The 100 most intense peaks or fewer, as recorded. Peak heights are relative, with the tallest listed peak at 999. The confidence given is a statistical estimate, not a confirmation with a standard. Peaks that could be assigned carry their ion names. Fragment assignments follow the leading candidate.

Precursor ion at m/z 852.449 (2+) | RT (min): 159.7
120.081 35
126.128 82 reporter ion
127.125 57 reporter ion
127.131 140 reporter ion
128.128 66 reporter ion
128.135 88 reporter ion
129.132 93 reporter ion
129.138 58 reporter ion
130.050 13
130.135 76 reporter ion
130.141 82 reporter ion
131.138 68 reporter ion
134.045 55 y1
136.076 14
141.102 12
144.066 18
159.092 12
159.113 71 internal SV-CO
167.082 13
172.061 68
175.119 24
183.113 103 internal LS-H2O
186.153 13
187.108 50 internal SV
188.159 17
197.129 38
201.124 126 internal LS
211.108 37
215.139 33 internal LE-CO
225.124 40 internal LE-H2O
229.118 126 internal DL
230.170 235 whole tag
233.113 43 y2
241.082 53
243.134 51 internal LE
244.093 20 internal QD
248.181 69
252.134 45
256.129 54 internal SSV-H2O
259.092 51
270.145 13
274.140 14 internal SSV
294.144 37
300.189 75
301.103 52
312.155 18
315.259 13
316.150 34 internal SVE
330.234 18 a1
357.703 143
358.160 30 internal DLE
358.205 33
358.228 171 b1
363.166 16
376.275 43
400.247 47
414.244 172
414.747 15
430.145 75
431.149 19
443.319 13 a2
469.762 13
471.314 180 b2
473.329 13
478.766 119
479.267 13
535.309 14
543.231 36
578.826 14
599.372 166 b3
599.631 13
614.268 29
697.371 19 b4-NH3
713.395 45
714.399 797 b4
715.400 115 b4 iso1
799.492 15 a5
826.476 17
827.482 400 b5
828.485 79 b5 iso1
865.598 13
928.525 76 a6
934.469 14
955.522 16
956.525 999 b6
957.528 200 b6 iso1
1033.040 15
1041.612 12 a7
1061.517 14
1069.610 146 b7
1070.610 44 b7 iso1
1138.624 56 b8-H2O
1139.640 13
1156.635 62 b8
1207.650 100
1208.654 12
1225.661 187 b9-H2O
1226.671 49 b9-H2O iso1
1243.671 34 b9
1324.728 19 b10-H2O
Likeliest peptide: [TMT6plex]-QIQDLELSSVEVD - firm, 99%
Mods: a TMT 6/10/11-plex tag on the N-terminus
Formula: C70[13C]4H123N16[15N]O28
Calculated monoisotopic mass: 1702.8828 Da
Matched intensity: 76%
Bonds covered: 11 of 12
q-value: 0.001
Protein's organism: Homo sapiens
Order not fixed by the main ion series: V10-E11

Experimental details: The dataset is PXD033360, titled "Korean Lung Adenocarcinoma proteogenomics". The sample comes from Homo sapiens. Recorded for this sample: material: lung tissue; clinical group: never-smoker lung adenocarcinoma without EGFR or ALK alteration; extract: tryptic peptides, high-pH reversed-phase fraction, global proteome; fraction: 10. Digestion protease: trypsin. Recorded with HCD fragmentation (instrument: Q Exactive).